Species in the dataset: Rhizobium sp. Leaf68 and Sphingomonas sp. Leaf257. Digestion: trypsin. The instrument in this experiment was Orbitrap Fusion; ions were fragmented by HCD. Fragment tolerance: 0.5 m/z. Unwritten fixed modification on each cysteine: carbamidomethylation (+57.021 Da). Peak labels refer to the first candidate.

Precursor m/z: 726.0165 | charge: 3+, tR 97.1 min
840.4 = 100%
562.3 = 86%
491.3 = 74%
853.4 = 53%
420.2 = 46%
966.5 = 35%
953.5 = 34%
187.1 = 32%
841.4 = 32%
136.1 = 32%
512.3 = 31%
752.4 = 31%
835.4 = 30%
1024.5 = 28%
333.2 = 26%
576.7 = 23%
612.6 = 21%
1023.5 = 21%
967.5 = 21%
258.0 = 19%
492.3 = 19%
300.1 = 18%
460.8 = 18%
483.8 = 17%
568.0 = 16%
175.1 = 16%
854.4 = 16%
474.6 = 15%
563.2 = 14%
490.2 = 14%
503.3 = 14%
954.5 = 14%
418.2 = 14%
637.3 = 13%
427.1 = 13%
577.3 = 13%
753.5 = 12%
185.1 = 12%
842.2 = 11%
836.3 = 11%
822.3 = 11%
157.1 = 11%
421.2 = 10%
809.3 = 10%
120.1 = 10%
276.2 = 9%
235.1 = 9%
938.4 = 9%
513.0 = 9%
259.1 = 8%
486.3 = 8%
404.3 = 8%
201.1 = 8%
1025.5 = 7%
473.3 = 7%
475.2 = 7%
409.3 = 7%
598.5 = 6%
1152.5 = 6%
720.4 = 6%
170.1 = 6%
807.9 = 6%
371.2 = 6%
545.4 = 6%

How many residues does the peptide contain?
The peptide has 20 residues.

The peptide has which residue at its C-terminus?
It is arginine (R).

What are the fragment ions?
175.1 -> y1 +R, 333.2 -> y3 +GT, 420.2 -> y4 +S, 491.3 -> y5 +A, 562.3 -> y6 +A, 840.4 -> y8 +DY, 953.5 -> y9 +L, 1024.5 -> y10 +A, 513.0 -> y10^2+, 490.2 -> b4, 637.3 -> b5 +F, 752.4 -> b6 +D, 853.4 -> b7 +T, 427.1 -> b7^2+, 966.5 -> b8 +L, 483.8 -> b8^2+, 1023.5 -> b9 +G, 512.3 -> b9^2+, 1152.5 -> b10 +E, 612.6 -> b11^2+ +A, 807.9 -> b14^2+ +LDY, 157.1 -> y1-18, 822.3 -> y8-18, 568.0 -> b10-18^2+, 276.2 -> y2 or a2, 120.1 -> immonium F, 136.1 -> immonium Y, 421.2 -> y4 isotope, 492.3 -> y5 isotope, 563.2 -> y6 isotope, 753.5 -> b6 isotope, 841.4 -> y8 isotope, 854.4 -> b7 isotope, 954.5 -> y9 isotope, 967.5 -> b8 isotope, 1025.5 -> y10 isotope

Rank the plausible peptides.
  RFADFDTLGEALDYAASGTR: 0.99

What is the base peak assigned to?
m/z 840.4 represents y8, namely the last 8 residues (DYAASGTR), charge 1+.

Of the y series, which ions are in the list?
y1, y3, y4, y5, y6, y8, y9 and y10.